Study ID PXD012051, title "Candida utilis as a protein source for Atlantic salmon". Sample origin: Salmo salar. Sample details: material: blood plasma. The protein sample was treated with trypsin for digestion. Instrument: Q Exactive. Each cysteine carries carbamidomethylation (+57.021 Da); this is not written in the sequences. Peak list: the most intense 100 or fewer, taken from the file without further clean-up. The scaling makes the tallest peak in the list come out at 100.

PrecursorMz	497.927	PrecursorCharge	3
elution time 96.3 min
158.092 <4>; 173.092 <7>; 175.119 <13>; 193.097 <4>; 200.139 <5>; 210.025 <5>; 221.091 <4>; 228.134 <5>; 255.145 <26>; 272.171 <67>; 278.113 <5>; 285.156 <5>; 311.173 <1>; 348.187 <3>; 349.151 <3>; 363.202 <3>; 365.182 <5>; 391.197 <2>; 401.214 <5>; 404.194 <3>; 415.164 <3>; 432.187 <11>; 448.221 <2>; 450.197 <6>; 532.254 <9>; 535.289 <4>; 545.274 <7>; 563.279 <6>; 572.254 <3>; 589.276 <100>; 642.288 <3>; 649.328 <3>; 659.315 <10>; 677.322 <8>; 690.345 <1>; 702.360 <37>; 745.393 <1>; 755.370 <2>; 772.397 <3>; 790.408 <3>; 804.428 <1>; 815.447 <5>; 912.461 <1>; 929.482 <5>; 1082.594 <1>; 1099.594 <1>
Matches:
  TAGYGINILGMEPR (99%)
Share of listed intensity explained: 93%; Bonds covered: 11 of 13; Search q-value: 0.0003; Neutral mass: 1490.759 Da
Explained peaks:
589.276	y5
272.171	y2
702.360	y6
255.145	y2-NH3
175.119	y1
432.187	b5-H2O
659.315	b7-H2O
532.254	y4
677.322	b7
545.274	b6-H2O
173.092	b2
450.197	b5
563.279	b6
929.482	y8
815.447	y7
200.139	IN-CO internal
278.113	GYG internal
285.156	GIN internal
228.134	IN internal
401.214	y3
193.097	GY-CO internal
158.092	y1-NH3
535.289	a6
221.091	GY internal
349.151	AGYG internal
772.397	b8-H2O
790.408	b8
649.328	a7
572.254	y5-NH3
415.164	GMEP internal
391.197	GYGI internal
448.221	YGIN internal
912.461	y8-NH3
1099.594	y10